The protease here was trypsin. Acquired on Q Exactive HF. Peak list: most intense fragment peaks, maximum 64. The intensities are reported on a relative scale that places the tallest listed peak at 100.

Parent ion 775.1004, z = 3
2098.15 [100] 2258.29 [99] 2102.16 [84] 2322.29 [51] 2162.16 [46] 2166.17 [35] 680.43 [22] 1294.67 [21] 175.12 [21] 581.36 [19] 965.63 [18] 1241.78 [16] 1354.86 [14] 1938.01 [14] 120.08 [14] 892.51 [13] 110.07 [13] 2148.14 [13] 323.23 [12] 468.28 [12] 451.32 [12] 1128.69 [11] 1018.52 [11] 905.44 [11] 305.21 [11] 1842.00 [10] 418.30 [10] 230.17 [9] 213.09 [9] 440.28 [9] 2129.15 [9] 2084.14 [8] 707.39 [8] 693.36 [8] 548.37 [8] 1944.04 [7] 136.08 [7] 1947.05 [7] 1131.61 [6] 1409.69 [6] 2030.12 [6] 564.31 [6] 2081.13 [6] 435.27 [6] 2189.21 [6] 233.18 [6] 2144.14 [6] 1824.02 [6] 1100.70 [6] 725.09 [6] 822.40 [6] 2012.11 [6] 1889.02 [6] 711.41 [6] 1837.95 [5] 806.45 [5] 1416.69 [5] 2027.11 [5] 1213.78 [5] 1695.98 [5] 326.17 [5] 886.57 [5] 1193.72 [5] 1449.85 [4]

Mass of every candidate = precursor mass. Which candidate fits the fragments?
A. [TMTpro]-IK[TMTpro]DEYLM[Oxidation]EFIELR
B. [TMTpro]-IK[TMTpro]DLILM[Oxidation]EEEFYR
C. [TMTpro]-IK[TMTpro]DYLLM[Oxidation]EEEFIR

Pick C, [TMTpro]-IK[TMTpro]DYLLM[Oxidation]EEEFIR. The b and y ions that match come to 4 for A, 3 for B and 11 for C.

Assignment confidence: very high, 99%
Peak identities: 175.12 y1 | 435.27 y3 | 564.31 y4 | 693.36 y5 | 822.40 y6 | 418.30 b1 | 965.63 b3 | 1128.69 b4 | 1241.78 b5 | 1354.86 b6 | 1889.02 b10 | 905.44 y7-CH4SO | 1018.52 y8-CH4SO | 1131.61 y9-CH4SO | 1294.67 y10-CH4SO | 1409.69 y11-CH4SO | 1842.00 y12-CH4SO | 1695.98 b9-CH4SO | 1100.70 a4 | 1213.78 a5 | 120.08 immonium F | 136.08 immonium Y | 305.21 whole tag